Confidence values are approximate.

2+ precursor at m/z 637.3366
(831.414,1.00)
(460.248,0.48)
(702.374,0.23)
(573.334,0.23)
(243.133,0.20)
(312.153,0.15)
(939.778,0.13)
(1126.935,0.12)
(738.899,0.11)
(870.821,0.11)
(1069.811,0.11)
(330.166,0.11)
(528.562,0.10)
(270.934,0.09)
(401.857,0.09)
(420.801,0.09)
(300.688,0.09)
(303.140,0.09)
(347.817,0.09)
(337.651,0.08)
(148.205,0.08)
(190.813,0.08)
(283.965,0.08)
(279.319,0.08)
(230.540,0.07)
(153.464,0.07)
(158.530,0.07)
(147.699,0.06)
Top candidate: LSELEELPSTR
Match confidence: 98%
Next best: nothing close
Modifications: none
Chemical formula: C54H92N14O21
Calculated mass: 1272.6561 Da
Mass error: +2.0 ppm
Share of listed intensity explained: 56%
Backbone bonds with an ion: 5 of 10
Neutral mass: 1272.659 Da
Order not shown by the fragments: L1-E3, P8-R11
Labelled peaks:
243.133 internal EL
312.153 b3-H2O
330.166 b3
460.248 y4
573.334 y5
702.374 y6
831.414 y7

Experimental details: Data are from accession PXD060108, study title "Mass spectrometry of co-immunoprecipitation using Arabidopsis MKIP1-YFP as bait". Sample origin: Arabidopsis thaliana. Co-immunoprecipitation with anti-YFP beads coupled to shotgun proteomics was used to identify proteins bound to the plastid protein MKIP1 in Arabidopsis lines expressing MKIP1-YFP, with untransformed wild-type (Col-0) plants as controls. Three independent experiments with multiple replicate plants were analysed separately. The sample: strain: Col-0; extract: anti-YFP co-immunoprecipitate. Peptides were produced with trypsin as the protease. The spectra were recorded on Q Exactive. Processing: isotope clusters collapsed and converted to charge 1; other peaks left as measured.